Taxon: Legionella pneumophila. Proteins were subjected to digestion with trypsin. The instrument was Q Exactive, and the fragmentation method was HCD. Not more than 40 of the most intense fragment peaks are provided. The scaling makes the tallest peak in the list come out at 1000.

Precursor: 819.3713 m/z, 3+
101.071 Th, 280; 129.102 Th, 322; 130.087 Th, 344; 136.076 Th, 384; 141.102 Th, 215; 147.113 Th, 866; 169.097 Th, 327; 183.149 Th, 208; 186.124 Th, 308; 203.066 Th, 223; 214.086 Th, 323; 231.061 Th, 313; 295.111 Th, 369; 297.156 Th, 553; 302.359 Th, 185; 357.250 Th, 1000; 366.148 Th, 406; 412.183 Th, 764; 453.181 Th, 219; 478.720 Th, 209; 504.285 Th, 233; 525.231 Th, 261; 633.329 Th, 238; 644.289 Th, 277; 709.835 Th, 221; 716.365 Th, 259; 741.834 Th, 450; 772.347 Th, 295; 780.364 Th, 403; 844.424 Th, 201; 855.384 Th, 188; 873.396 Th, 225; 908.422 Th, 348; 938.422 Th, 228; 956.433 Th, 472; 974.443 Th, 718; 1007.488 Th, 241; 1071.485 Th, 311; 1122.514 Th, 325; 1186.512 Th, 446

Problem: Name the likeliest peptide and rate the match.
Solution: DDDGKLQTTPAQDYQM(ox)EM(ox)PIK
Reliability: very high

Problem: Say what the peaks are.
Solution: {"147.113": "y1 +K", "357.250": "y3 +PI", "504.285": "y4 +M(ox)", "633.329": "y5 +E", "780.364": "y6 +M(ox)", "908.422": "y7 +Q", "1186.512": "y9 +DY", "741.834": "y12++ +PAQ", "231.061": "b2 +DD", "644.289": "b6", "772.347": "b7 +Q", "873.396": "b8 +T", "974.443": "b9 +T", "129.102": "y1-H2O", "130.087": "y1-NH3", "716.365": "y6-CH4SO", "844.424": "y7-CH4SO", "1007.488": "y8-CH4SO", "1122.514": "y9-CH4SO", "709.835": "y12-CH4SO++", "855.384": "b8-H2O", "956.433": "b9-H2O", "478.720": "b9-H2O++", "203.066": "a2", "141.102": "int PA-CO", "169.097": "int PA", "186.124": "int GK", "297.156": "int PAQ", "412.183": "int PAQD", "101.071": "Imm-Q", "136.076": "Imm-Y"}

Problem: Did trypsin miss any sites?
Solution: The peptide has 1, after K5.

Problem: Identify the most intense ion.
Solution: The peak at m/z 357.250 is the ion y3, which here means the last 3 residues (PIK), charge 1+.